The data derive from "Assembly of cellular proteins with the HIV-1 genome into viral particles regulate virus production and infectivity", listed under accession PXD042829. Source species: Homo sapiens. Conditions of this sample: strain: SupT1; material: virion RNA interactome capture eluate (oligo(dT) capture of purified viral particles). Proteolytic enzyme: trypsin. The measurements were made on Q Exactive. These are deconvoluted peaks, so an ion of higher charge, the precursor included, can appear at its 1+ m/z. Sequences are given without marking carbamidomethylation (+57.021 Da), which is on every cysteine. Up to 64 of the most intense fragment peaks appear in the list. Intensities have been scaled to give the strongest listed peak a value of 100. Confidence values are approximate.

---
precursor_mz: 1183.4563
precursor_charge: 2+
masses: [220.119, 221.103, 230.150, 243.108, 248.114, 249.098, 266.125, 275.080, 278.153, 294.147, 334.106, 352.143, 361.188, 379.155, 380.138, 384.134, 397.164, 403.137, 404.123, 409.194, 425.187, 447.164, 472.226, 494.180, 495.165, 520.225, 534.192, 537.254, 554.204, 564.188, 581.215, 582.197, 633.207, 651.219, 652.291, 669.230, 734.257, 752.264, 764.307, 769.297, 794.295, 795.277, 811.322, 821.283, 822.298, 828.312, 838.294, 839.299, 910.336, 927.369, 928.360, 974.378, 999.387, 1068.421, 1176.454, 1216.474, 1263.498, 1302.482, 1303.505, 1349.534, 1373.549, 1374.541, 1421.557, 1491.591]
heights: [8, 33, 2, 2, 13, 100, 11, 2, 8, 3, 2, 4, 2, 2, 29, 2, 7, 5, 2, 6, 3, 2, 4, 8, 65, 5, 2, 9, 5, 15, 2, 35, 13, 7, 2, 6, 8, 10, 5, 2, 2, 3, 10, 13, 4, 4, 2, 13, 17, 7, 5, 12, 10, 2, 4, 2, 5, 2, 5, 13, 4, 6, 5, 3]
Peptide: QHMDSSTSAASSSN[Deamidated]YCNQMMK (0.75) / QHMDSSTSAASSSNYCN[Deamidated]QMMK (0.15)
The peaks do not settle the modification site.
Organism: Bos taurus | Observed mass: 2364.898 Da
Labelled peaks (top candidate):
b2-17 249.10
b4-17 495.17
b5-17 582.20
b3-17 380.14
b2-18 248.11
y7 974.38
b2 266.13
b10-17 999.39
y6 811.32
y4 537.25
y2 278.15
b4-18 494.18
b9-18 927.37
b3 397.16
y3 409.19
b14-18 1374.54
b6-17 669.23
y4-17 520.23
y10 1263.50
b9-17 928.36
y12 1421.56
int(CNQ) 403.14
y9 1176.45
b7-18 769.30
b5-18 581.22
int(MDS) 334.11
b3-18 379.16
int(HMD) 384.13
int(CN) 275.08
y6-17 794.30
int(NQ) 243.11